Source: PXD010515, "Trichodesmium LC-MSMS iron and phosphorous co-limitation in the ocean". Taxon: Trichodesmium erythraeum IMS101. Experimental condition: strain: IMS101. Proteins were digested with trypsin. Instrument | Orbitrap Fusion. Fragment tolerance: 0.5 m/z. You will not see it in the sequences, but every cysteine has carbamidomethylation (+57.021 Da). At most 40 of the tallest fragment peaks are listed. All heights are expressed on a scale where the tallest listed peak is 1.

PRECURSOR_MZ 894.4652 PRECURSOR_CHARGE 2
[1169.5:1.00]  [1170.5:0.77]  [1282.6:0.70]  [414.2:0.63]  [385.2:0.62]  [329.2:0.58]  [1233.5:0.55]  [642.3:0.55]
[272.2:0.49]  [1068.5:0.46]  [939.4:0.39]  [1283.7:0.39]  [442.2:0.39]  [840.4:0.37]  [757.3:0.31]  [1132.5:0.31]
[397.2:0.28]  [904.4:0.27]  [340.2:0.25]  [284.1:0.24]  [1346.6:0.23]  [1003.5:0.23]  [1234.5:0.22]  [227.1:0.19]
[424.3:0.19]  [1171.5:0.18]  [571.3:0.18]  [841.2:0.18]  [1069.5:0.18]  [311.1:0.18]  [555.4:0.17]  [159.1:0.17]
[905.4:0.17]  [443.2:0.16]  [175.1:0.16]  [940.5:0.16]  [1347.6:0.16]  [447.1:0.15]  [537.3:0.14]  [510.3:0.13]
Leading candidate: TGLGIITEVM[Oxidation]DAADLPR
Match probability: 99%
Not ruled out: none
Calculated mass: 1786.9135 Da
Precursor error: +1.3 ppm
Protein match: 3-deoxy-D-arabinoheptulosonate-7-phosphate synthase (Tery_0171, Q11A11)
Taxon: Trichodesmium erythraeum
Observed mass: 1786.916 Da
Order taken from the database: T1-G2, L3-G4, A13-D14, L15-P16
Labelled peaks: 175.1 (y1); 385.2 (y3); 571.3 (y5); 642.3 (y6); 757.3 (y7); 904.4 (y8); 1003.5 (y9); 1132.5 (y10); 1233.5 (y11); 1346.6 (y12); 159.1 (b2); 329.2 (b4); 442.2 (b5); 555.4 (b6); 311.1 (b4-18); 424.3 (b5-18); 537.3 (b6-18); 272.2 (y2 or b3); 905.4 (y8 13C); 1234.5 (y11 13C); 1347.6 (y12 13C)